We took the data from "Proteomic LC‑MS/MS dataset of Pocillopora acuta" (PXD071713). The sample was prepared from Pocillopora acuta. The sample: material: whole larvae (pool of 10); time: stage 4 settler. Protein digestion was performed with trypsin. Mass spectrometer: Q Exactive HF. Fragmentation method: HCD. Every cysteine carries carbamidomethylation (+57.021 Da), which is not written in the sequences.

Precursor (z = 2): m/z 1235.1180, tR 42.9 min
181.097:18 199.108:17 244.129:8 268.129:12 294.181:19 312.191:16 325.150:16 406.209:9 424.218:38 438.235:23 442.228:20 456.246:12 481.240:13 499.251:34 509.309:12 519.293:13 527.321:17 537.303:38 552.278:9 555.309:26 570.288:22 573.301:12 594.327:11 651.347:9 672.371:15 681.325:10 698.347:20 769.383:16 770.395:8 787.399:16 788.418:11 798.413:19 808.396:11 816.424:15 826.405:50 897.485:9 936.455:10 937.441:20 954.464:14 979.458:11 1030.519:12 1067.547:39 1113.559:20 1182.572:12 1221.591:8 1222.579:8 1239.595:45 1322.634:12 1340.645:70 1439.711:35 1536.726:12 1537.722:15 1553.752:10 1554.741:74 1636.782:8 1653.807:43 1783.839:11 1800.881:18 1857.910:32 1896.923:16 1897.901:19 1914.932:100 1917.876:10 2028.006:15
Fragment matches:
mz,ion
181.097,PT-H2O internal
199.108,PT internal
244.129,b3
294.181,PTI-H2O internal
312.191,PTI internal
424.218,b5-H2O
442.228,b5
481.240,y4-H2O
499.251,y4
527.321,a6
537.303,b6-H2O
552.278,y5-H2O
555.309,b6
570.288,y5
573.301,PTIGGF internal
594.327,b7-H2O
651.347,b8-H2O
681.325,y6-NH3
698.347,y6
769.383,y7
798.413,b9-H2O
808.396,y8-H2O
816.424,b9
826.405,y8
897.485,b10-H2O
936.455,y9-H2O
937.441,y9-NH3
954.464,y9
1030.519,b11
1067.547,y10
1113.559,y22++
1182.572,y11
1221.591,y12-H2O
1222.579,y12-NH3
1239.595,y12
1322.634,y13-H2O
1340.645,y13
1439.711,y14
1536.726,y15-H2O
1537.722,y15-NH3
1554.741,y15
1636.782,y16-NH3
1653.807,y16
1783.839,y17-NH3
1800.881,y17
1857.910,y18
1896.923,y19-H2O
1897.901,y19-NH3
1914.932,y19
2028.006,y20
First choice: VGSPTIGGFVDVTGDLQGAQAHTEL (confidence 99%)
Modifications: none
Molecular formula: C107H169N29O38
Calculated monoisotopic mass: 2468.2183 Da
Bond coverage: 18 of 24
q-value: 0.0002
Neutral mass: 2468.221 Da